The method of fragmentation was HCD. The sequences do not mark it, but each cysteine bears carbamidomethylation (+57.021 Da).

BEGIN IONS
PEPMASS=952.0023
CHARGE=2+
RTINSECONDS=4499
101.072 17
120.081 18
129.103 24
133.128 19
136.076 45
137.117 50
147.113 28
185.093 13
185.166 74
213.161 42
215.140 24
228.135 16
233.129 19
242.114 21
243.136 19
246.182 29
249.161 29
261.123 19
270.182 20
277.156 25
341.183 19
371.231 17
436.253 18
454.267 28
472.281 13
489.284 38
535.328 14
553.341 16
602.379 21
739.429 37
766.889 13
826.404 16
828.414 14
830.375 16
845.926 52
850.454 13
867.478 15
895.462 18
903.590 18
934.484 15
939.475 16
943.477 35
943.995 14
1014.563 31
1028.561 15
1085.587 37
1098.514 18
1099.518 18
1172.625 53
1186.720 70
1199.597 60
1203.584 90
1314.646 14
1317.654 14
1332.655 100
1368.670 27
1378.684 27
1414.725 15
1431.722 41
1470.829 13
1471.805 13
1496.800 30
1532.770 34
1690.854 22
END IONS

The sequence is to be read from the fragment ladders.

The neutral mass calculated from the precursor m/z 952.0023 and charge 2+ is 1901.990 Da.

Here is the y series, read from the C-terminus and starting from water plus a proton (19.018):
y1 147.113: +128.095 = K
y2 246.182: +99.069 = V
y4 489.284: +243.102 = a mass that would fit D + K, or D + Q, or E + N, or G + W
y6 739.429: +250.145 = a mass that would fit H + L/I
y7 867.478: +128.049 = Q
y8 1014.563: +147.085 = F
y9 1085.587: +71.024 = A
y10 1172.625: +87.038 = S
y11 1332.655: +160.030 = C(+57.02)
y12 1431.722: +99.067 = V
y13 1532.770: +101.048 = T
y15 1690.854: +158.084 = a mass that would fit A + S, or G + T
The last y ion falls 212.14 short of MH+, which corresponds to a mass that would fit L/I + V

b series, read from the N-terminus, beginning at a proton (1.007):
b2 213.161: +212.154 = a mass that would fit L/I + V
b3 270.182: +57.021 = G
b4 371.231: +101.049 = T
b5 472.281: +101.050 = T
b 1414.725: +942.444 = a gap, left open

What the steps support is <gap 212.154>GTTVCSAFQ<gap 250.145><gap 243.102>VK; they leave the rest open.

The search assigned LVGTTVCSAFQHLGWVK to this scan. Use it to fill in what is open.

The gap of 212.154 is LV, calculated 212.152.
The gap of 250.145 is HL, calculated 250.143.
The gap of 243.102 is GW, calculated 243.101.
Calculated mass 1901.982 Da; observed 1901.990 Da.

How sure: very high, 99%
Assignments: 147.113 [y1], 246.182 [y2], 489.284 [y4], 739.429 [y6], 867.478 [y7], 1014.563 [y8], 1085.587 [y9], 1172.625 [y10], 1332.655 [y11], 1431.722 [y12], 1532.770 [y13], 766.889 [y13(2+)], 1690.854 [y15], 845.926 [y15(2+)], 895.462 [y16(2+)], 213.161 [b2], 270.182 [b3], 371.231 [b4], 472.281 [b5], 1414.725 [b13], 129.103 [y1-H2O], 850.454 [y7-NH3], 1314.646 [y11-H2O], 454.267 [b5-H2O], 553.341 [b6-H2O], 185.166 [a2], 943.477 [prec-NH3(2+)], 101.072 [Q immonium], 120.081 [F immonium]